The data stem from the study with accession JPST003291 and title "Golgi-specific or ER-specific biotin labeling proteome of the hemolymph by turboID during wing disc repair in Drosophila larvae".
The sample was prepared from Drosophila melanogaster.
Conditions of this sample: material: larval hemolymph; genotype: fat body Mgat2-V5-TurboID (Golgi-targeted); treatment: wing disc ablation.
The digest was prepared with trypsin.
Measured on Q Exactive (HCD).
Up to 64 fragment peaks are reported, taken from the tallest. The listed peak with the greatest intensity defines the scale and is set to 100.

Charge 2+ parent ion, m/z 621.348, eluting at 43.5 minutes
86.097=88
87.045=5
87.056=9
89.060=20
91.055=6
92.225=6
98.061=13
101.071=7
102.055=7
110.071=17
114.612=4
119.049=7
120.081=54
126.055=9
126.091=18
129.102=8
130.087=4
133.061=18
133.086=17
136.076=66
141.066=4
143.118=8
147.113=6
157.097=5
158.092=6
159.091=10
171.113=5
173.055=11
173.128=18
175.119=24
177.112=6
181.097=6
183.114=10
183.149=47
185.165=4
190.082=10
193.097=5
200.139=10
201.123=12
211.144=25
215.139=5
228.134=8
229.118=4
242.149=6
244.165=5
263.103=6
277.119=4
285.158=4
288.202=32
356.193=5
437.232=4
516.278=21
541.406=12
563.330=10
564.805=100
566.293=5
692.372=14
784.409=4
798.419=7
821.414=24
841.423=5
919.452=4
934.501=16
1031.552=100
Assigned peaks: 175.119 = y(1), 288.202 = y(2), 563.330 = y(5), 692.372 = y(6), 821.414 = y(7), 934.501 = y(8), 1031.552 = y(9), 516.278 = y(9)^2, 564.805 = y(10)^2, 211.144 = b(2), 158.092 = y(1)-NH3, 183.149 = a(2), 143.118 = GL-CO internal, 171.113 = GL internal, 86.097 = imm. L/I, 102.055 = imm. E, 120.081 = imm. F
Plausible peptides:
- IPPLEEAFGLR (secure)
Theoretical neutral mass: 1240.6816 Da | Matched intensity: 57% | Cleavages seen: 8 of 10 | Source protein: Phospholipase A2 (CG1672, Q7JX94) | Protein positions: 66-76 | Observed mass: 1240.681 Da | Residues the ladder does not order: A7-G9